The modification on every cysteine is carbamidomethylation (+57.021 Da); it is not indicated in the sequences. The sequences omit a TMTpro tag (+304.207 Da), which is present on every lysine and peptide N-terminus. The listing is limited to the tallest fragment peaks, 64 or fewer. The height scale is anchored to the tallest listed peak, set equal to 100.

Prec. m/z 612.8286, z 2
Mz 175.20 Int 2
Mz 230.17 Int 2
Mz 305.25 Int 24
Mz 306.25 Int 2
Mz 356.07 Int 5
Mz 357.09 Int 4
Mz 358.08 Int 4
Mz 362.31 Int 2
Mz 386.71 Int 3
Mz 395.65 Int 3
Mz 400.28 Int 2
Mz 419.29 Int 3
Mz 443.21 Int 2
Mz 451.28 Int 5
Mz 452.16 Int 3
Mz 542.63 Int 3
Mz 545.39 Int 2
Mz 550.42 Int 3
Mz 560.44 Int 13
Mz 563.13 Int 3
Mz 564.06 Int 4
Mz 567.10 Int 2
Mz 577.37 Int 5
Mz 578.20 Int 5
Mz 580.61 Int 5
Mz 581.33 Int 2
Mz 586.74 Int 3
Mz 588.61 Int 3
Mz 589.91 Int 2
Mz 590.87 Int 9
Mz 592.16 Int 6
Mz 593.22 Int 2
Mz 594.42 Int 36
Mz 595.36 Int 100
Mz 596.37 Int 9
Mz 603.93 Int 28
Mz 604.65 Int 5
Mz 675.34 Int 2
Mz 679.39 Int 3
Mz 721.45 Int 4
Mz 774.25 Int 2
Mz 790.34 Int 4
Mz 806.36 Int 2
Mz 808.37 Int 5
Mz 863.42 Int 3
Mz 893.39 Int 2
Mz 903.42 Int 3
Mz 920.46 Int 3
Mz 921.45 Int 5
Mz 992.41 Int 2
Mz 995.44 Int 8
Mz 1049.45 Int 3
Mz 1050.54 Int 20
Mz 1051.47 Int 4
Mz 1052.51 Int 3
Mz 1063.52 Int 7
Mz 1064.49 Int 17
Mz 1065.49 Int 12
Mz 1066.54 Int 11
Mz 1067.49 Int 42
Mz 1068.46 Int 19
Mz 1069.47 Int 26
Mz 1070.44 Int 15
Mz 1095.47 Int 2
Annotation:
175.20  y1
863.42  y9
362.31  b1
419.29  b2
563.13  b4
721.45  b6
808.37  b7
921.45  b8
1050.54  b9
545.39  b4-H2O
790.34  b7-H2O
903.42  b8-H2O
603.93  precursor-H2O 2+
1051.47  b9 M+1
Peptide: GGGSGTSLER [highly likely]
Chemical formula: C43[13C]7H86N14[15N]2O19 | Intensity explained: 16% | Cleavages seen: 7 of 9 | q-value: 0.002 | Protein's organism: Homo sapiens

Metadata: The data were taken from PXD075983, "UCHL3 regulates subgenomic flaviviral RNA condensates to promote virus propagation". This sample is of Homo sapiens origin. Recorded for this sample: strain: HEK293; material: streptavidin pulldown of cell lysate; extract: biotinylated proteins (BASU proximity labelling, streptavidin enrichment); mixed conditions: ZIKV sfRNA-BoxB or control RNA motif, Zika virus or mock infection. Digestion protease: trypsin. Instrument: Q Exactive HF; fragmentation: CID. Fragments were measured at unit resolution, so match them within 0.5 m/z.